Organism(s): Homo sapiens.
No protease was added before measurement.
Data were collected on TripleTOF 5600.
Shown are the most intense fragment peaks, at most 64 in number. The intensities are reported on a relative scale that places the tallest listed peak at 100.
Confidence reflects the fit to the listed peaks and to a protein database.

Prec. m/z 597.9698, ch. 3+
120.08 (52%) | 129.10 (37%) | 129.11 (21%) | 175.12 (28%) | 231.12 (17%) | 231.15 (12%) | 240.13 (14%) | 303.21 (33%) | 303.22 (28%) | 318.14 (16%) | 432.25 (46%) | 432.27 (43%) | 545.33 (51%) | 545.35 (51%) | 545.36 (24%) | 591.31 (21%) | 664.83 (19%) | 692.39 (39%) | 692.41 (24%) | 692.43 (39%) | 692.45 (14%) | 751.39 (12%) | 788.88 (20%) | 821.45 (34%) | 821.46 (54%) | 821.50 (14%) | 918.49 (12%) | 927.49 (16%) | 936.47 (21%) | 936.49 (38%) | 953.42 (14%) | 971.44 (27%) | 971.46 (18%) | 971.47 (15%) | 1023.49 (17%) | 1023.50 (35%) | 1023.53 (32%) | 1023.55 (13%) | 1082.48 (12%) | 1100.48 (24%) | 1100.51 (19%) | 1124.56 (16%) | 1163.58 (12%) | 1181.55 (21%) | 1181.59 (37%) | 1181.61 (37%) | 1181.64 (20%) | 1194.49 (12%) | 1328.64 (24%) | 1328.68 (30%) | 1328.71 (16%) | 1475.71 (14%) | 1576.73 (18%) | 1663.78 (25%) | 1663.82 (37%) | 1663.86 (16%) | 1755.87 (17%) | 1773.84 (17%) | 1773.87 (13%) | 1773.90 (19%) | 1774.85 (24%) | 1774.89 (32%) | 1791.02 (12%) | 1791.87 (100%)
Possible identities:
#1 KSTFFGTSDEFIEKR | 99%
Molecular formula: C81H122N20O26
Intensity explained: 43%
Bonds covered: 14 of 14
Protein match: Sorting nexin-11 (SNX11, Q9Y5W9)
Stretches of unproven order: none
Explained peaks: 120.08 -> imm(F) | 175.12 -> y1 | 303.21 -> y2 | 432.25 -> y3 | 545.33 -> y4 | 664.83 -> y11++ | 692.41 -> y5 | 751.39 -> b7-H2O | 788.88 -> y13++ | 821.45 -> y6 | 936.47 -> y7 | 953.42 -> b9-H2O | 971.44 -> b9 | 1023.50 -> y8 | 1082.48 -> b10-H2O | 1100.48 -> b10 | 1124.56 -> y9 | 1163.58 -> y10-H2O | 1181.59 -> y10 | 1328.64 -> y11 | 1475.71 -> y12 | 1576.73 -> y13 | 1663.78 -> y14 | 1791.87 -> precursor